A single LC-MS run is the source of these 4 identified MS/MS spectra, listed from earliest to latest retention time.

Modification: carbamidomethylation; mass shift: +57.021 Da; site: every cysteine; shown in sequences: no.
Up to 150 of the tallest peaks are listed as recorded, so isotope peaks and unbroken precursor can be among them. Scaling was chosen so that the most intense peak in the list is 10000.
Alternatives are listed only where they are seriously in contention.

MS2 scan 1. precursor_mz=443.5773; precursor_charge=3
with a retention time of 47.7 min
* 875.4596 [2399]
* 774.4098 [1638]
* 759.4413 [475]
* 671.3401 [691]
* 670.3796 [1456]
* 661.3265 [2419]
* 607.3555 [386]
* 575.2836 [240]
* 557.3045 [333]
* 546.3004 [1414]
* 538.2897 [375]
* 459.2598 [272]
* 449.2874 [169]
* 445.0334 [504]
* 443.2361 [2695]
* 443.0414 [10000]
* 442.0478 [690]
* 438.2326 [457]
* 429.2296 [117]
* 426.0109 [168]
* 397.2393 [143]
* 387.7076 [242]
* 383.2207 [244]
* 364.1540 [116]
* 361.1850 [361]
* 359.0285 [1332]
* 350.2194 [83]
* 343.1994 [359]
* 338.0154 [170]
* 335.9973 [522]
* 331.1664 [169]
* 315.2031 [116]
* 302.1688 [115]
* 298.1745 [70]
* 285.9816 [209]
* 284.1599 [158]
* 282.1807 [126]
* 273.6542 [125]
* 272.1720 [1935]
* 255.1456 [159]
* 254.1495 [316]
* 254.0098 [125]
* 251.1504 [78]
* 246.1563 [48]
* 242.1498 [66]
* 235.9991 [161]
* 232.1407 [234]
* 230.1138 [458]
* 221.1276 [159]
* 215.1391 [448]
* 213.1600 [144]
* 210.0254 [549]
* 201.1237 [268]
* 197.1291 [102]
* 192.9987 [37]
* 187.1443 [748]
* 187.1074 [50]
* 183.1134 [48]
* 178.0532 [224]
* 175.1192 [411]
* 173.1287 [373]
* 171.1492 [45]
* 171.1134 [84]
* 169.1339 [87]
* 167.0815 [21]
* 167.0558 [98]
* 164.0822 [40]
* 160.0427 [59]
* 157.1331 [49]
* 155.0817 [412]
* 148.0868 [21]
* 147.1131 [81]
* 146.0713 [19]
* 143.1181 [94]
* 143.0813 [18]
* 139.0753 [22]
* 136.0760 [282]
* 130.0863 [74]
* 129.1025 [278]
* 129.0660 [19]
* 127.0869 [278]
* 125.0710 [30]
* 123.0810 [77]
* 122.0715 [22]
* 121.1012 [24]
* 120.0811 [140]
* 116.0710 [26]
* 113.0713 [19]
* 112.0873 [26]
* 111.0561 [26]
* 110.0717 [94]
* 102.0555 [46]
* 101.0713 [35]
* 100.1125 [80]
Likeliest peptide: GPVSLTLDGKEGR
Confidence in the match: 99%
Modified residues: none; Precursor error: +0.4 ppm; Bond coverage: 9 of 12; Organism: Chlamydomonas reinhardtii
Peak annotations: 102.0555 [immonium E]; 112.0873 [immonium R-NH3]; 127.0869 [a2]; 155.0817 [b2]; 169.1339 [internal PV-CO]; 173.1287 [internal SL-CO]; 175.1192 [y1]; 183.1134 [internal SL-H2O]; 187.1074 [internal VS]; 187.1443 [internal LT-CO]; 197.1291 [internal PV]; 201.1237 [internal SL]; 215.1391 [internal LT]; 232.1407 [y2]; 254.1495 [b3]; 273.6542 [y5^2]; 284.1599 [internal PVS]; 302.1688 [internal SLT]; 331.1664 [y6^2]; 361.1850 [y3]; 387.7076 [y7^2]; 429.2296 [y8-H2O^2]; 438.2326 [y8^2]; 538.2897 [y10^2]; 546.3004 [y5]; 661.3265 [y6]; 774.4098 [y7]; 875.4596 [y8]

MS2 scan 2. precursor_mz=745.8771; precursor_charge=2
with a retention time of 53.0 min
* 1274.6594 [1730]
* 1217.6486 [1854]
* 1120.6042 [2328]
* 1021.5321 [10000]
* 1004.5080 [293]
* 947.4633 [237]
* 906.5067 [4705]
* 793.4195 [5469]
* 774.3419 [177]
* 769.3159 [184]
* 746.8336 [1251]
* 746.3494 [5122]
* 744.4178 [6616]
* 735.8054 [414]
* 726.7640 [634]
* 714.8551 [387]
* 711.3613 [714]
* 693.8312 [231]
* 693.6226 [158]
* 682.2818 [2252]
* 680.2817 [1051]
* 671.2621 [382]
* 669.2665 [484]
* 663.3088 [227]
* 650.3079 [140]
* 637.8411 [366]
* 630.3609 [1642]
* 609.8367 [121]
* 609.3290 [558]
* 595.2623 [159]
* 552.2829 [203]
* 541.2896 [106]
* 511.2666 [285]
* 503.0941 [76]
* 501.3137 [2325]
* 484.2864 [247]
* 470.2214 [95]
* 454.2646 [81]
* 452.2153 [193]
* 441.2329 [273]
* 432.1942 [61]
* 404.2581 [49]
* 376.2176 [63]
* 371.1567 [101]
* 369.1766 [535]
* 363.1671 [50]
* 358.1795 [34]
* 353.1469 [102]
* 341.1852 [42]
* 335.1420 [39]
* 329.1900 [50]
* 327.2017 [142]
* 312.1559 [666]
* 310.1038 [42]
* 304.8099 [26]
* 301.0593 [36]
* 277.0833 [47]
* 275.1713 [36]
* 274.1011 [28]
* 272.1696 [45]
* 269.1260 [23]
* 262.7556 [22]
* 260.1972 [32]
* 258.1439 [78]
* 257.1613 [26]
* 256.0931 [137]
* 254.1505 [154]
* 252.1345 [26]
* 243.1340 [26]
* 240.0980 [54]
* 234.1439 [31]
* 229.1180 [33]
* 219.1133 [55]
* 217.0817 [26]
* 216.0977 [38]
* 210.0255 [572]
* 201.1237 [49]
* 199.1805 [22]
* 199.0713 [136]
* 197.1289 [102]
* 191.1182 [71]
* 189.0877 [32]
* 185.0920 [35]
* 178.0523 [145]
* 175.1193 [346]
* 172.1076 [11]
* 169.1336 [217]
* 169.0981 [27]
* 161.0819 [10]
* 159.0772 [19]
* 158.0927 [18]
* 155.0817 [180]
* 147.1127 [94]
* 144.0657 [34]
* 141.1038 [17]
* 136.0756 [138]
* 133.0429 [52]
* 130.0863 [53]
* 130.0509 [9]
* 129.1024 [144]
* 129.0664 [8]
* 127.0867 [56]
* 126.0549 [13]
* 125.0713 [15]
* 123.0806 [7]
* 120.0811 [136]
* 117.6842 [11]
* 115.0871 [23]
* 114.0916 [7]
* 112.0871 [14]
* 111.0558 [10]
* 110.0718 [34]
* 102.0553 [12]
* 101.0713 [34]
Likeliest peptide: DTGPVDLYEPTKR
Confidence in the match: 99%
Modified residues: none; Precursor error: -1.1 ppm; Bond coverage: 10 of 12; Organism: Chlamydomonas reinhardtii
Peak annotations: 102.0553 [immonium E]; 112.0871 [immonium R-NH3]; 127.0867 [internal GP-CO]; 136.0756 [immonium Y]; 155.0817 [internal GP]; 158.0927 [y1-NH3]; 159.0772 [internal TG]; 169.1336 [internal PV-CO]; 175.1193 [y1]; 189.0877 [a2]; 197.1289 [internal PV]; 199.0713 [b2-H2O]; 201.1237 [internal DL-CO]; 217.0817 [b2]; 229.1180 [internal DL]; 254.1505 [internal GPV]; 256.0931 [b3-H2O]; 274.1011 [b3]; 312.1559 [internal PVD]; 327.2017 [internal PTK]; 353.1469 [b4-H2O]; 369.1766 [internal GPVD]; 371.1567 [b4]; 404.2581 [y3]; 452.2153 [b5-H2O]; 470.2214 [b5]; 484.2864 [y4-NH3]; 501.3137 [y4]; 511.2666 [y8^2]; 552.2829 [y9-NH3^2]; 609.3290 [y10^2]; 630.3609 [y5]; 637.8411 [y11^2]; 650.3079 [b12-NH3^2]; 793.4195 [y6]; 906.5067 [y7]; 1004.5080 [y8-NH3]; 1021.5321 [y8]; 1120.6042 [y9]; 1217.6486 [y10]; 1274.6594 [y11]

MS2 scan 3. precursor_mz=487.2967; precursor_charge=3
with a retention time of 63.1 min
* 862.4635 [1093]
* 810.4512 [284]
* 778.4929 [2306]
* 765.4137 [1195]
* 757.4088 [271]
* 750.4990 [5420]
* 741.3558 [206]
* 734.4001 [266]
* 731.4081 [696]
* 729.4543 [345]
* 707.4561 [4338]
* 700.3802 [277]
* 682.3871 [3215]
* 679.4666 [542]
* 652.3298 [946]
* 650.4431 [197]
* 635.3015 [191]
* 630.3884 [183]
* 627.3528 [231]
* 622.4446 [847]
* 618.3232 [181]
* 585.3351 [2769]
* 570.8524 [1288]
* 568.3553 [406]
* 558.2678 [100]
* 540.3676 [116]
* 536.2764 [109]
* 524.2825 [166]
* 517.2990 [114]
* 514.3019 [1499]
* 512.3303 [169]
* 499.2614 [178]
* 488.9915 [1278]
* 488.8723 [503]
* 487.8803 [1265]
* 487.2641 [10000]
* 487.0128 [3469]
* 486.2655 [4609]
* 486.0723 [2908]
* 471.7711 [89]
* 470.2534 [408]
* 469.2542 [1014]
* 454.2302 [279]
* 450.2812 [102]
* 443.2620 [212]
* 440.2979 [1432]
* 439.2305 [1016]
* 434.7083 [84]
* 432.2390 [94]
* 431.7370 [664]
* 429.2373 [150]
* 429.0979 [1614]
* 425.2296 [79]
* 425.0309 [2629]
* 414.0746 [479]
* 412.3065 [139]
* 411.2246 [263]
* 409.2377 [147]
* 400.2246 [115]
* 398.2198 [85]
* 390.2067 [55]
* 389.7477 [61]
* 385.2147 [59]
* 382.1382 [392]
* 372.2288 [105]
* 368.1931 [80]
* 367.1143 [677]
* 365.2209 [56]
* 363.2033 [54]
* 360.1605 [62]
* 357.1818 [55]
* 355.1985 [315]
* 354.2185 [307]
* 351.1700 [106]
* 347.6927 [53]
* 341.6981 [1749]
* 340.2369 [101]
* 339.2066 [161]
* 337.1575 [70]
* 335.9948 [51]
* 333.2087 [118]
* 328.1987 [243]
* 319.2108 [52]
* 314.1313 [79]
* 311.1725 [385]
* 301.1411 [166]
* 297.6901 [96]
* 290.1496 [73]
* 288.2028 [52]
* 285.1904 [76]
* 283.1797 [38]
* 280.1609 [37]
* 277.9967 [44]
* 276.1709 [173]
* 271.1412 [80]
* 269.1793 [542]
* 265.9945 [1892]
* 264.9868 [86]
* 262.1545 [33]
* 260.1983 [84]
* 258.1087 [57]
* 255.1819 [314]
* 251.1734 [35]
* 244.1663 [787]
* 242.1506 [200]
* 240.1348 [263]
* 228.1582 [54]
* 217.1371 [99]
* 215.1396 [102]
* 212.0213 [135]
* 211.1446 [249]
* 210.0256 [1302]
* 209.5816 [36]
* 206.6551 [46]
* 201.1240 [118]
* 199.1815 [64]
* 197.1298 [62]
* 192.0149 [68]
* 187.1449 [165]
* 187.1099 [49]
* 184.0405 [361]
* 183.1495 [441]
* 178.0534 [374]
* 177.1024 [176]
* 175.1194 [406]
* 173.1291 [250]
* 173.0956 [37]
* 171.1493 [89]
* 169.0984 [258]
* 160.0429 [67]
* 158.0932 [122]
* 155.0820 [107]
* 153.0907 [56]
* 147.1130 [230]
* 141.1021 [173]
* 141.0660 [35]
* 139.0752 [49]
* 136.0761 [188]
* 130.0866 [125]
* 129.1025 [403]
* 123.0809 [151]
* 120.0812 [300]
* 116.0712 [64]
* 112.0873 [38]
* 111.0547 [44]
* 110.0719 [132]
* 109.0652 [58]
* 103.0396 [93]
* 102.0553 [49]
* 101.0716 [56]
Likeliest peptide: GRLLPIGAPAAAQPK
Confidence in the match: 99%
Modified residues: none; Precursor error: +0.8 ppm; Bond coverage: 11 of 14; Organism: Chlamydomonas reinhardtii
Peak annotations: 101.0716 [immonium Q]; 112.0873 [immonium R-NH3]; 129.1025 [y1-H2O]; 130.0866 [y1-NH3]; 147.1130 [y1]; 240.1348 [internal APA]; 242.1506 [internal IGA]; 244.1663 [y2]; 269.1793 [b5^2]; 271.1412 [internal AAQ]; 311.1725 [internal APAA]; 341.6981 [y7^2]; 355.1985 [y3-NH3]; 368.1931 [internal AAQP]; 372.2288 [y3]; 389.7477 [b8^2]; 412.3065 [a4]; 439.2305 [internal PAAAQ]; 440.2979 [b4]; 443.2620 [y4]; 514.3019 [y5]; 585.3351 [y6]; 622.4446 [a6]; 650.4431 [b6]; 679.4666 [a7]; 682.3871 [y7]; 707.4561 [b7]; 750.4990 [a8]; 778.4929 [b8]; 810.4512 [y9]

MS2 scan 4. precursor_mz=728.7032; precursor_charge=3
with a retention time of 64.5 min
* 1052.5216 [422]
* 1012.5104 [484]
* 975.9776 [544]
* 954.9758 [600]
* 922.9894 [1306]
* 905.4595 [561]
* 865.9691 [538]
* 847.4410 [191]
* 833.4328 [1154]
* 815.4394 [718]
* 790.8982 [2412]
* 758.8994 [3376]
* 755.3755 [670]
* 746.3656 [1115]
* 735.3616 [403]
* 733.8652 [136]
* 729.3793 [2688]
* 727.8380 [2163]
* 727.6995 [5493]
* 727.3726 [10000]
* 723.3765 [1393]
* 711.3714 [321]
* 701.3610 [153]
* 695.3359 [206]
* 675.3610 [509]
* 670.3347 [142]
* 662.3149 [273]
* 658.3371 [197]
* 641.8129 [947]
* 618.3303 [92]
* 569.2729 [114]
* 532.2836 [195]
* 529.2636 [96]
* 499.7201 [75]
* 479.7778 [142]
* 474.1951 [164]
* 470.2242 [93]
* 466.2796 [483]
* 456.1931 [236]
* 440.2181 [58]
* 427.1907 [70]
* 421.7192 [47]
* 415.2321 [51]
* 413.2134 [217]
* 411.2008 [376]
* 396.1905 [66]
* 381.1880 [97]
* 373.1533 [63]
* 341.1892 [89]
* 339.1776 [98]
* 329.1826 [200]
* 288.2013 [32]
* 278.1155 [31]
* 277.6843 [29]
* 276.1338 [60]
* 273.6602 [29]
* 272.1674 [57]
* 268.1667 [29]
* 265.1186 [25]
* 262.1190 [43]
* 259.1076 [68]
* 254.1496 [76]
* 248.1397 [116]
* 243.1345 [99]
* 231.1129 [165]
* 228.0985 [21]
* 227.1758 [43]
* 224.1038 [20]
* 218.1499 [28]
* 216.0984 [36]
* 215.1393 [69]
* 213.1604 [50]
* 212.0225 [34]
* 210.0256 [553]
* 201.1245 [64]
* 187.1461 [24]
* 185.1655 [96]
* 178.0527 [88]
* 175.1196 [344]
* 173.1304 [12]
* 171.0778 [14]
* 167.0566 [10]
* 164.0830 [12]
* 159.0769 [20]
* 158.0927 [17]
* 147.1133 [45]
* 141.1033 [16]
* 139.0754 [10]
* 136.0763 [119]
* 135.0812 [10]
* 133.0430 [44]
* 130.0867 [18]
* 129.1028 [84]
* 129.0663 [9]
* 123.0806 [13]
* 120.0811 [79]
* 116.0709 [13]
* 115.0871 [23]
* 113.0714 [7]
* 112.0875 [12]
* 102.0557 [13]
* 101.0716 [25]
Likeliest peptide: QFNTIAGLM[Oxidation]EGTARPDYKR
Confidence in the match: 90%
Modified residues: oxidation on M9; Precursor error: +3.9 ppm; Bond coverage: 8 of 18
Peak annotations: 101.0716 [a1]; 102.0557 [immonium E]; 112.0875 [immonium R-NH3]; 120.0811 [immonium F]; 136.0763 [immonium Y]; 158.0927 [y1-NH3]; 175.1196 [y1]; 248.1397 [a2]; 259.1076 [b2-NH3]; 276.1338 [b2]; 329.1826 [internal NTI]; 373.1533 [b3-NH3]; 466.2796 [y3]; 474.1951 [b4-NH3]; 532.2836 [y9^2]; 670.3347 [y11^2]; 675.3610 [b6]; 723.3765 [y13-CH4SO^2]; 746.3656 [y13-H2O^2]; 755.3755 [y13^2]; 758.8994 [y14-CH4SO^2]; 790.8982 [y14^2]; 815.4394 [y15-CH4SO^2]; 847.4410 [y15^2]; 922.9894 [y17-CH4SO^2]; 954.9758 [y17^2]

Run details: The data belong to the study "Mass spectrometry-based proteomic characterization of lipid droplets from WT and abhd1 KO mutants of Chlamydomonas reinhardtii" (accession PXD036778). The biological material was derived from Chlamydomonas reinhardtii. Conditions of this sample: material: isolated lipid droplets; treatment: nitrogen starvation; genotype: abhd1-1 knockout. Cleavage enzyme: trypsin. Tandem mass spectra were obtained on Q Exactive HF.